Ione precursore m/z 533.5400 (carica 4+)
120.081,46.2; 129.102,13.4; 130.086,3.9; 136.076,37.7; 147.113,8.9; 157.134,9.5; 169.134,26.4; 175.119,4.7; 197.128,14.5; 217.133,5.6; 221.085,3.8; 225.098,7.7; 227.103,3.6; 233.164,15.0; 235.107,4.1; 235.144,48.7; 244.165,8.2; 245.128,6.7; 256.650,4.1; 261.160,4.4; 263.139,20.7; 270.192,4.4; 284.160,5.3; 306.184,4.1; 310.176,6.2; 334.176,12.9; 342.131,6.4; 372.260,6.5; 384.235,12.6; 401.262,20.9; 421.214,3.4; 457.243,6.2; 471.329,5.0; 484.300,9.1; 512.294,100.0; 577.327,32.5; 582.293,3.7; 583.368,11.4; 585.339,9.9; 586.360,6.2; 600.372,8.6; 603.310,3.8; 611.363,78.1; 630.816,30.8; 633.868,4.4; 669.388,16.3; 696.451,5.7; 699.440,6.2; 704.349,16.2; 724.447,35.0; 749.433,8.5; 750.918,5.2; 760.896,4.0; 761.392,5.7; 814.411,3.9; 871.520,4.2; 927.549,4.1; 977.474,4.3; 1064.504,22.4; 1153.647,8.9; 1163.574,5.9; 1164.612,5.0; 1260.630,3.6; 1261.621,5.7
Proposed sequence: RLNQVIFPVSYNDKFYK
Confidence: 0.99
Modified residues: none
Formula: C101H151N25O26
Explained intensity: 67%
Protein match: N-alpha-acetyltransferase 50 (NAA50, Q9GZZ1)
Taxon: Homo sapiens
Precursor neutral mass: 2130.131 Da
Order not fixed by the main ion series: R1-L2, N12-D13
Ion assignments: imm. F = 120.08, y1-18 = 129.10, y1-17 = 130.09, imm. Y = 136.08, y1 = 147.11, PV-28 internal = 169.13, PV internal = 197.13, FP-28 internal = 217.13, IF-28 internal = 233.16, FP internal = 245.13, b4(2+) = 256.65, IF internal = 261.16, b2 = 270.19, PVS internal = 284.16, b5(2+) = 306.18, y2 = 310.18, b3 = 384.24, y3 = 457.24, a4 = 484.30, b4 = 512.29, y9(2+) = 582.29, a5 = 583.37, y4 = 585.34, b5 = 611.36, y10(2+) = 630.82, a6 = 696.45, y11(2+) = 704.35, b6 = 724.45, y12(2+) = 760.90, y12(2+) isotope = 761.39, y6 = 814.41, b7 = 871.52, y7 = 977.47, y8 = 1064.50, y9 = 1163.57, y10 = 1260.63

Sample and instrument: The sample comes from Homo sapiens. Digestion protease: trypsin. Fragmentation: HCD.